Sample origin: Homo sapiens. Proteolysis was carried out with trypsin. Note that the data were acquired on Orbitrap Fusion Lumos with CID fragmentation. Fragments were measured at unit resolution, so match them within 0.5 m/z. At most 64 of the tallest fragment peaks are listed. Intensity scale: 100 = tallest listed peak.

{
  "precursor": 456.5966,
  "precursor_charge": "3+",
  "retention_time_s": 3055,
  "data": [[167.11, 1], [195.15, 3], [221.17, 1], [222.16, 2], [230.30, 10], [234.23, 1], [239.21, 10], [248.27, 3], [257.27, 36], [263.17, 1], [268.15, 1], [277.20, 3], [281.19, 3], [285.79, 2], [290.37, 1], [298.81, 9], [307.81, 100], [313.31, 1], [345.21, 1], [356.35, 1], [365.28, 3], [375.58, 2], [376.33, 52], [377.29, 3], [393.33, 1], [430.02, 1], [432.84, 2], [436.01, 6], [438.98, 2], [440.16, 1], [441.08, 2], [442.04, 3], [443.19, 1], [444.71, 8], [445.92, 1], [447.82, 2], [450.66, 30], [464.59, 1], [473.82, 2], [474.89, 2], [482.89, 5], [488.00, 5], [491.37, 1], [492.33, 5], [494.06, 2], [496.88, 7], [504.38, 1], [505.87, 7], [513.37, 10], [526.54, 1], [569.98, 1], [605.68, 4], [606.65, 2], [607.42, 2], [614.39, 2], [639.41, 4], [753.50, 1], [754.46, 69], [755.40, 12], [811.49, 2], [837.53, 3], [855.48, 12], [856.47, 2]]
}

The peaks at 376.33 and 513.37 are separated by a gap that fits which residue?
The observed gap, 137.04, agrees with the residue mass of histidine (H), 137.06.

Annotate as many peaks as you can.
376.33 y1 +K[TMT6plex], 513.37 y2 +H, 257.27 y2^2, 307.81 y3^2 +T, 492.33 b2 +[TMT6plex]-YV, 639.41 b3 +F, 754.46 b4 +D, 855.48 b5 +T, 496.88 b6^2 +H, 837.53 b5-H2O, 450.66 p-H2O^3, 377.29 y1 isotope, 755.40 b4 isotope, 856.47 b5 isotope

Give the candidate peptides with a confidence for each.
[TMT6plex]-YVFDTHK[TMT6plex], secure

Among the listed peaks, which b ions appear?
b2, b3, b4, b5 and b6.

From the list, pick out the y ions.
y1, y2 and y3.